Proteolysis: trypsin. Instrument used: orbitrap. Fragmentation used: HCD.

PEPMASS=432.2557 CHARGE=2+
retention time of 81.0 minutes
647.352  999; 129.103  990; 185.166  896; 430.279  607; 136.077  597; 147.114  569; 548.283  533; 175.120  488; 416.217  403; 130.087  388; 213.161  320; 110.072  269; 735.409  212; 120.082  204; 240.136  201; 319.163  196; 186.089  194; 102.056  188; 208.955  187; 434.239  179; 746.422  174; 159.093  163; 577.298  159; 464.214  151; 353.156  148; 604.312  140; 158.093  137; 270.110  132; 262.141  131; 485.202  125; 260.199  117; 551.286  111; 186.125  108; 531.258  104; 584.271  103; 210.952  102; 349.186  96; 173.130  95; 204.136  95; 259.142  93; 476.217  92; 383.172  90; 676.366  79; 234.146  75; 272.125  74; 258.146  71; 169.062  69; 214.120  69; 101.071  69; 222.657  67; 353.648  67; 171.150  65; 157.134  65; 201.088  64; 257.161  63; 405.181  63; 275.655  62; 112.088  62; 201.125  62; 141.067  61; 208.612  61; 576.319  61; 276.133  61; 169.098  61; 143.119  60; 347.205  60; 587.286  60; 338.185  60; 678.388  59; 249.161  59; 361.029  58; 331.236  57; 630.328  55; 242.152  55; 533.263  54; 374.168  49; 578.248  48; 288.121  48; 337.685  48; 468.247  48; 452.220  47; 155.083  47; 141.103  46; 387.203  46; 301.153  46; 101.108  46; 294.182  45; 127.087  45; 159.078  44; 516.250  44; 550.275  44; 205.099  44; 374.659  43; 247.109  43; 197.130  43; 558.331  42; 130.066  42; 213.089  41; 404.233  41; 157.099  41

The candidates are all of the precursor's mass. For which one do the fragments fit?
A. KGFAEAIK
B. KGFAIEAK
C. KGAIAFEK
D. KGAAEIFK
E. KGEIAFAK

A, i.e. KGFAEAIK.

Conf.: 99%
Assignments:
101.108 a1
102.056 Imm-E
120.082 Imm-F
129.103 y1-H2O
130.087 y1-NH3
147.114 y1
169.098 b2-NH3
186.125 b2
260.199 y2
331.236 y3
387.203 b4-NH3
404.233 b4
516.250 b5-NH3
576.319 a6
587.286 b6-NH3
604.312 b6
678.388 y6
735.409 y7